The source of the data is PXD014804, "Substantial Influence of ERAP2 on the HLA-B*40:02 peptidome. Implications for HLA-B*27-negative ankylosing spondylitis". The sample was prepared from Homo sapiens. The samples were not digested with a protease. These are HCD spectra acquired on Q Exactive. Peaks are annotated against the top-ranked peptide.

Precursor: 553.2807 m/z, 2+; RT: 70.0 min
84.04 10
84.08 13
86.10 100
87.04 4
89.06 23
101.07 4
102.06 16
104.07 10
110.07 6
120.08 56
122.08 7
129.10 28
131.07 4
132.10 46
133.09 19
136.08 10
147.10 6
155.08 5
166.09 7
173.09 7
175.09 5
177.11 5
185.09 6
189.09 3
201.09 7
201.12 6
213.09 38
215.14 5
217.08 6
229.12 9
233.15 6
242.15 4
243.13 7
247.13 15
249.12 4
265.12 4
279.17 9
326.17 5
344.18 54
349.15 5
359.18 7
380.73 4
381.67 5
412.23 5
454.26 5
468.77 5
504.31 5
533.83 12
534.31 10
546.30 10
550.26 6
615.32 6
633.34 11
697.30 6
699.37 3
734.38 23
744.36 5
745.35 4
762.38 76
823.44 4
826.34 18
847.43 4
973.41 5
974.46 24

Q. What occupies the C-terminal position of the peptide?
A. Leucine or isoleucine (L/I).

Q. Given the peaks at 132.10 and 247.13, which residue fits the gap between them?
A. The gap equals 115.03 and corresponds to aspartate (D), which has a residue mass of 115.03.

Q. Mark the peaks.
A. 84.04 [imm(E-18)], 86.10 [imm(L/I)], 102.06 [imm(E)], 120.08 [imm(F)], 132.10 [y1], 185.09 [PD-28 internal], 189.09 [SE-28 internal], 201.12 [LS internal], 213.09 [PD internal], 217.08 [SE internal], 229.12 [y2-18], 247.13 [y2], 326.17 [y3-18], 344.18 [y3], 546.30 [b4], 615.32 [b5-18], 633.34 [b5], 734.38 [a6], 744.36 [b6-18], 745.35 [b6-17], 762.38 [b6], 974.46 [b8]

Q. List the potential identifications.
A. REFLSEPDL [near certain, 99%]

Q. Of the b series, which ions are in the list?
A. b4, b5, b6 and b8.

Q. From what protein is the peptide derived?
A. Pre-mRNA-splicing factor ATP-dependent RNA helicase DHX16 (DHX16, O60231), residues 503 to 511.

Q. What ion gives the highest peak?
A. The peak at m/z 86.10 is assigned to imm(L/I), which represents the immonium ion of leucine or isoleucine.

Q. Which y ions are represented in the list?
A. y1, y2 and y3.